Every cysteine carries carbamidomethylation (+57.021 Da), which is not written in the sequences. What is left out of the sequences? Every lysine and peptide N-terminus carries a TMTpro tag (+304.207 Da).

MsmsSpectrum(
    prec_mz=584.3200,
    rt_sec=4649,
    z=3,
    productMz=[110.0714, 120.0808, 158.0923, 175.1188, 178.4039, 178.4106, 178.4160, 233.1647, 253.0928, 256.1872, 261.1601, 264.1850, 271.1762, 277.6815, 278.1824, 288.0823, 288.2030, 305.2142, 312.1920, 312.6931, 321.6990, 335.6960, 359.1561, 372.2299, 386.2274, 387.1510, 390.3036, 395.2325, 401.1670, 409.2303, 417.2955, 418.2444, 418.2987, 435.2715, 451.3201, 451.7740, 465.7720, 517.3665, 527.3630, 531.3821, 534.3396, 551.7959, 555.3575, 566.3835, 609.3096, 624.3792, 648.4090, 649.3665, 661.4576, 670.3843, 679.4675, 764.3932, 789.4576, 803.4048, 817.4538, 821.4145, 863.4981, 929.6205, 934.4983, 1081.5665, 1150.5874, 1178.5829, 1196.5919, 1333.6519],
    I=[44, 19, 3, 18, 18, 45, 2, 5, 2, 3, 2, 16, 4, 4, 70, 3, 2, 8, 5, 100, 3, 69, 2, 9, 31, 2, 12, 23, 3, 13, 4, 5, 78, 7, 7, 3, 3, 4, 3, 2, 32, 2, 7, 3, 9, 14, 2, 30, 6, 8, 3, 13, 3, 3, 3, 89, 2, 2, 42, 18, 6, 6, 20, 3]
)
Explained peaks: 110.0714 H immonium, 120.0808 F immonium, 158.0923 y(1)-NH3, 175.1188 y(1), 233.1647 int(FL-CO), 253.0928 int(HS[Formyl]), 261.1601 int(FL), 271.1762 y(2)-NH3, 278.1824 b(2) 2+, 288.0823 int(GDD), 288.2030 y(2), 305.2142 cleaved tag, 335.6960 b(3) 2+, 387.1510 int(GDDV), 390.3036 a(1), 401.1670 int(LGDD), 409.2303 b(4) 2+, 418.2444 y(3)-NH3, 418.2987 b(1), 435.2715 y(3), 465.7720 b(5) 2+, 527.3630 a(2), 534.3396 y(4), 551.7959 b(7) 2+, 555.3575 b(2), 609.3096 b(8) 2+, 649.3665 y(5), 670.3843 b(3), 764.3932 y(6), 789.4576 a(4), 803.4048 y(7)-H2O, 817.4538 b(4), 821.4145 y(7), 934.4983 y(8), 1081.5665 y(9), 1178.5829 y(10)-H2O, 1196.5919 y(10), 1333.6519 y(11)
First choice: LHS[Formyl]FLGDDVFLR (strong, 90%)
Elemental formula: C75[13C]7H124N18[15N]2O22
Error: +0.4 ppm
Intensity explained: 68%
Precursor neutral mass: 1749.938 Da
Residues the ladder does not order: none

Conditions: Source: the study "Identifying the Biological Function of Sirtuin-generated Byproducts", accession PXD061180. This sample is of Homo sapiens origin. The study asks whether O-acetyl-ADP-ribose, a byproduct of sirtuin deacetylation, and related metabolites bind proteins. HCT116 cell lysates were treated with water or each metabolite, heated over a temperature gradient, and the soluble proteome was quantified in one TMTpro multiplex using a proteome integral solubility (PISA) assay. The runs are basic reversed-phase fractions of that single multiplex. Conditions of this sample: strain: HCT116; material: cell lysate; extract: soluble fraction after 48-58 °C heat gradient; multiplexed treatments: water control, O-acetyl-ADP-ribose, ADP-ribose, nicotinamide, NAD, AMP (1 mM each). enzyme=trypsin. Mass spectrometer Orbitrap Fusion Lumos, fragmentation HCD.